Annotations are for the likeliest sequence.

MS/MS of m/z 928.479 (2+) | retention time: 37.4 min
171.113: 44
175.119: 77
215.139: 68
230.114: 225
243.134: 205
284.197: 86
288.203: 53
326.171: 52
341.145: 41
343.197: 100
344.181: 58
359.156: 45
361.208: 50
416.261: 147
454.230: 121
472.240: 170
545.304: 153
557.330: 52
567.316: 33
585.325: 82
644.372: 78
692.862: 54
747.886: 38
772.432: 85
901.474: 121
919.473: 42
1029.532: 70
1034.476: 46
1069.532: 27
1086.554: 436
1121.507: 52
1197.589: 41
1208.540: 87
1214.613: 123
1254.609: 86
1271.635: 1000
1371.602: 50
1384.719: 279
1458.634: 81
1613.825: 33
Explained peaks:
mz,ion
175.119,y1 +R
288.203,y2 +L
416.261,y4 +GA
545.304,y5 +E
644.372,y6 +V
772.432,y7 +Q
901.474,y8 +E
1029.532,y9 +Q
1086.554,y10 +G
1214.613,y11 +Q
1271.635,y12 +G
1384.719,y13 +I
692.862,y13++
1613.825,y15 +TQ
243.134,b2 +LE
344.181,b3 +T
472.240,b4 +Q
585.325,b5 +I
1069.532,y10-NH3
1197.589,y11-NH3
1254.609,y12-NH3
747.886,y14-H2O++
326.171,b3-H2O
454.230,b4-H2O
567.316,b5-H2O
215.139,a2
557.330,a5
919.473,precursor-H2O++
230.114,int(TQ)
341.145,int(ETQ-H2O)
343.197,int(TQI)
359.156,int(ETQ)
Possible sequences:
#1 LETQIGQGQEQVEGALR - 0.99
Modifications: none | Molecular formula: C77H130N24O29 | Backbone bonds with an ion: 14 of 16 | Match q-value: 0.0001 | Organism: Synechocystis sp.
Looks chimeric with: VALLSYSSGSSGQGADVEK (2+), giving b2 171.113, b3 284.197, y11 1034.476, y12 1121.507, y13 1208.540, y14 1371.602, y15 1458.634

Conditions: The sample comes from Synechocystis sp. PCC 6803 substr. GT-I. Experimental condition: strain: PCC 6803 substrain GT-I; material: cells; medium: BG-11; setting: turbidostat photobioreactor, artificial day-night light regime, 7% CO2. Peptides were generated by digestion with trypsin. Acquisition details: instrument Q Exactive HF, fragmentation HCD.